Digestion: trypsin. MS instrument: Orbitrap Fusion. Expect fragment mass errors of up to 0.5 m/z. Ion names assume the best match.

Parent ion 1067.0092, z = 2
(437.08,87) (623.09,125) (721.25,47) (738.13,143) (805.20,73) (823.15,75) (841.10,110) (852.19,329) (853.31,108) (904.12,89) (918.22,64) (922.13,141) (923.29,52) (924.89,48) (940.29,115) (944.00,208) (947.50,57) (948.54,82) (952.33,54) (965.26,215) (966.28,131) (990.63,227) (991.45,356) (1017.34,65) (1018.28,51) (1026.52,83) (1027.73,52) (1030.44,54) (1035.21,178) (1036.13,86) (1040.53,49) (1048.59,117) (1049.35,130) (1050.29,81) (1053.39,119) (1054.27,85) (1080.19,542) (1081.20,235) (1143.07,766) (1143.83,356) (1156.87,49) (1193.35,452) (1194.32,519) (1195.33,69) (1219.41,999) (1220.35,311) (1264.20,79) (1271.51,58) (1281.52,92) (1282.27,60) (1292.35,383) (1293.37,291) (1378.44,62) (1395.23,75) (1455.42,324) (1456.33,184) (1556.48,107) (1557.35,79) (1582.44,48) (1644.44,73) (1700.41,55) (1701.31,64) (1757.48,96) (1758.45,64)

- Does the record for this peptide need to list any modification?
  No modification to report.

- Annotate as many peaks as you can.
  y3 +VYR at 437.08, y5 +AD at 623.09, y6 +D at 738.13, y7 +N at 852.19, y8 +L at 965.26, y9 +D at 1080.19, y10 +L at 1193.35, y11 +V at 1292.35, y12 +Y at 1455.42, y13 +T at 1556.48, y17 2+ at 944.00, b8 at 841.10, b9 +V at 940.29, b10 +L at 1053.39, b12 +DL at 1281.52, y6-NH3 at 721.25, b8-H2O at 823.15, b13-NH3 at 1378.44, y7 M+1 at 853.31, y8 M+1 at 966.28, b10 M+1 at 1054.27, y9 M+1 at 1081.20, y11 M+1 at 1293.37, y12 M+1 at 1456.33, y13 M+1 at 1557.35

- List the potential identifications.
  FVEGGSTYVLDLNDADVYR
Confidence: confident

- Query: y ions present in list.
  y3, y5, y6, y7, y8, y9, y10, y11, y12, y13 and y17.

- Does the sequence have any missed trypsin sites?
  It has none.

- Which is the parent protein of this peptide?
  AB hydrolase-1 domain-containing protein (KP509_31G023700, A0A8T2QWJ7), residues 257 to 275.

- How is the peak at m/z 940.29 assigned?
  The ion observed at m/z 940.29 is b9. It represents the first 9 residues (FVEGGSTYV), charge 1+.